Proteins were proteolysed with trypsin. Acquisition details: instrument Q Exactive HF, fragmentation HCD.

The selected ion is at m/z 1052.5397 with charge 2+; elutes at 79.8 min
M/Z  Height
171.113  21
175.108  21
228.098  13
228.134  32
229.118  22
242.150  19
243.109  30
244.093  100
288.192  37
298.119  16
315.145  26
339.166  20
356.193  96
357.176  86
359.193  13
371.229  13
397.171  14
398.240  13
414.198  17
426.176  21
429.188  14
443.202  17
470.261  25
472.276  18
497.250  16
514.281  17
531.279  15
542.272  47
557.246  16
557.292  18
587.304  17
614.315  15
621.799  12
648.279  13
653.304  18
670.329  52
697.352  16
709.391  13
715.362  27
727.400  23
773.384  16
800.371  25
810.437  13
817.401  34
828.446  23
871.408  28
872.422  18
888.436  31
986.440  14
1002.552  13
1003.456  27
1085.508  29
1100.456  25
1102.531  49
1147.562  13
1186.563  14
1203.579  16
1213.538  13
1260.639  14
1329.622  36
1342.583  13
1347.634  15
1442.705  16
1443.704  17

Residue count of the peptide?
19 amino acid residues.

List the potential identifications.
#1 LNQWQFADVTGSLIDQLGV | very strong

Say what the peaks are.
171.113: internal LG, 175.108: y2, 228.134: b2, 229.118: internal ID, 242.150: internal QL, 243.109: internal NQ, 244.093: internal DQ, 288.192: y3, 315.145: internal QW, 339.166: b3-NH3, 356.193: b3, 357.176: internal IDQ, 359.193: internal TGSL, 371.229: internal GSLI, 398.240: y4-H2O, 414.198: internal DQLG, 429.188: internal NQW, 443.202: internal QWQ, 470.261: internal LIDQ, 514.281: a4, 531.279: y5, 542.272: b4, 557.246: internal NQWQ, 653.304: b5-NH3, 670.329: b5, 800.371: b6-NH3, 817.401: b6, 871.408: b7-NH3, 888.436: b7, 986.440: b8-NH3, 1002.552: y10, 1003.456: b8, 1085.508: b9-NH3, 1102.531: b9, 1186.563: b10-NH3, 1203.579: b10, 1329.622: b12-H2O, 1347.634: b12, 1442.705: b13-H2O, 1443.704: b13-H2O 13C

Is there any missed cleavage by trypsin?
There are none.

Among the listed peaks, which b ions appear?
b2, b3, b4, b5, b6, b7, b8, b9, b10 and b12.